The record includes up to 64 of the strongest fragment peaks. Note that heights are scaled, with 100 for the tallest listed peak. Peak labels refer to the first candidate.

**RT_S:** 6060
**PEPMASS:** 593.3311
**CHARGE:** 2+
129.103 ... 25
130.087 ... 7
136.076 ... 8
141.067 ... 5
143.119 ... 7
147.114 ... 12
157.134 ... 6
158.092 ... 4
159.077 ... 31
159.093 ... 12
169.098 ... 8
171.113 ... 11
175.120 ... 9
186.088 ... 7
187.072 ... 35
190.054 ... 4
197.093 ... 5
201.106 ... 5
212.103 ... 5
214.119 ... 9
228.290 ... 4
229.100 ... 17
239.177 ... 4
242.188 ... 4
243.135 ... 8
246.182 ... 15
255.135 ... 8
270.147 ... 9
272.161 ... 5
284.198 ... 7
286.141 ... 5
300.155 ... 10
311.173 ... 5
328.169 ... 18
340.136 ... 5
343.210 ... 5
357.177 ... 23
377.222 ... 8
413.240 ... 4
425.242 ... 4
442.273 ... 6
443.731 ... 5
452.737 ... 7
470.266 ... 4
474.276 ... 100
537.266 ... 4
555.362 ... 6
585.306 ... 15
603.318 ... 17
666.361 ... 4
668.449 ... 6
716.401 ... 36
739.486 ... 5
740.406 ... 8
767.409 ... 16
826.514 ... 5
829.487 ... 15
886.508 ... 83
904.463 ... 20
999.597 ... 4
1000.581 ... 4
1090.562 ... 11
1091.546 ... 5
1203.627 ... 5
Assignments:
y1+ +K: 147.114
y2+ +V: 246.182
y3+ +M: 377.222
y4+ +P: 474.276
y5+ +E: 603.318
y6+ +L: 716.401
y7+ +L: 829.487
y8+ +G: 886.508
y9+ +I: 999.597
b2+ +DA: 187.072
b3+ +I: 300.155
b4+ +G: 357.177
b5+ +L: 470.266
y1-H2O+: 129.103
y1-NH3+: 130.087
y5-H2O+: 585.306
a2+: 159.077
a3+: 272.161
int. IG-CO: 143.119
int. IG: 171.113
int. PM-CO: 201.106
int. PM: 229.100
int. LE: 243.135
int. IGL: 284.198
int. PMV: 328.169
int. GLLE: 413.240
Proposed peptide: DAIGLLEPMVK
Confidence: secure
Could also be: none close
PTMs: none
Calculated monoisotopic mass: 1184.6475 Da
Matched intensity: 68%
Bond coverage: 9 of 10
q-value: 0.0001
Source protein: 26S proteasome non-ATPase regulatory subunit 1 (A0A8R2AM35)
Protein positions: 671-681
Protein's organism: Bombyx mori
Observed mass: 1184.648 Da
Order not shown by the fragments: D1-A2
Probably co-isolated: VNAALKDQLDVLWHTTNLYR/4 at m/z 593.32, with y1+ 175.120, b2+ 214.119, y5+ 666.361, y6+ 767.409, y7+ 904.463, y9+ 1203.627

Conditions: The sample was sourced from Bombyx mori. Recorded for this sample: material: whole animal; time: pupa, day 3 post-pupation; stage: pupa. Digestion: trypsin. Note that the data were acquired on Orbitrap Exploris 480 with HCD fragmentation.